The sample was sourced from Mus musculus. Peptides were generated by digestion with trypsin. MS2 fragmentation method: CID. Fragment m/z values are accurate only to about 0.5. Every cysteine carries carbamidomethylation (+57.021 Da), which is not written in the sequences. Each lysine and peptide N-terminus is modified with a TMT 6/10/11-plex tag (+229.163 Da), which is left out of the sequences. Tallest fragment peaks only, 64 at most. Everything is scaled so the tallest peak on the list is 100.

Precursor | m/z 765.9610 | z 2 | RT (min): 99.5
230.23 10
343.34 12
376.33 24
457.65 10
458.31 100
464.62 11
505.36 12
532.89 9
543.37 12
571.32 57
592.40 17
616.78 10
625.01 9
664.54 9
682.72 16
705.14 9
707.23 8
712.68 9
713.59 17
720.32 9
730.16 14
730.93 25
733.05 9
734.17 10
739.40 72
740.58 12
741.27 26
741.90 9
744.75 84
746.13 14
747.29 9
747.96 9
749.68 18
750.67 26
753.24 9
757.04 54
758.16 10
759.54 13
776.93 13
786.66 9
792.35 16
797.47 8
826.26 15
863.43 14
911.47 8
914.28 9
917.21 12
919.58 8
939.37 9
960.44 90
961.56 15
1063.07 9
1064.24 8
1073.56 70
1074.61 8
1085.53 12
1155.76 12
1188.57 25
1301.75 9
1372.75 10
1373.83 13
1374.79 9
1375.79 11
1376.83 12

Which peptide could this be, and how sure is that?
1. IDLPASLSEK, almost certain

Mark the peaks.
376.33  y1
458.31  b2
505.36  y2
543.37  a3
571.32  b3
592.40  y3
739.40  b5
740.58  b5+i
757.04  precursor-H2O^2
792.35  y5
863.43  y6
911.47  a7
939.37  b7
960.44  y7
961.56  y7+i
1073.56  y8
1074.61  y8+i
1188.57  y9

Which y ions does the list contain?
y1, y2, y3, y5, y6, y7, y8 and y9.

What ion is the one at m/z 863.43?
Ion: y6. m/z: 863.43. Corresponds to the last 6 residues (ASLSEK), charge 1+.